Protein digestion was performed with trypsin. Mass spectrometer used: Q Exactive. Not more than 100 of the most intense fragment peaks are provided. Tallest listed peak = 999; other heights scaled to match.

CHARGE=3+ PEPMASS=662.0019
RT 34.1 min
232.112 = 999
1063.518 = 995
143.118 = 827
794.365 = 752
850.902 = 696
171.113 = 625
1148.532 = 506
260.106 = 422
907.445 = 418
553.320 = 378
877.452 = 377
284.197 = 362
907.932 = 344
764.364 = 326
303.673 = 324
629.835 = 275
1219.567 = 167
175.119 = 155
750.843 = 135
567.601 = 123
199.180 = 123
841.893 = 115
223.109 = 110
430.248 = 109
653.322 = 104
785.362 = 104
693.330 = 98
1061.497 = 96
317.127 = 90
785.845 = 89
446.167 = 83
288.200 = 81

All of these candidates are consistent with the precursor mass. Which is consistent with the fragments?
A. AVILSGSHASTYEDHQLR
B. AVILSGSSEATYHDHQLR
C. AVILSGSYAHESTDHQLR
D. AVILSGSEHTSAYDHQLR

(A)

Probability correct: 0.99
What each peak is:
  143.118 a(2)
  171.113 b(2)
  175.119 y(1)
  284.197 b(3)
  288.200 y(2)
  553.320 y(4)
  567.601 y(15)+++
  750.843 y(13)++
  785.362 y(14)-H2O++
  785.845 y(14)-NH3++
  794.365 y(14)++
  841.893 y(15)-H2O++
  850.902 y(15)++
  907.445 y(16)++
  1061.497 y(8)
  1148.532 y(9)
  1219.567 y(10)
Likely also present: C(cam)VGELAENQFR (2+, m/z 661.81): b(2) 260.106, b(3) 317.127, b(4) 446.167, y(5) 693.330, y(6) 764.364, y(7) 877.452, y(9) 1063.518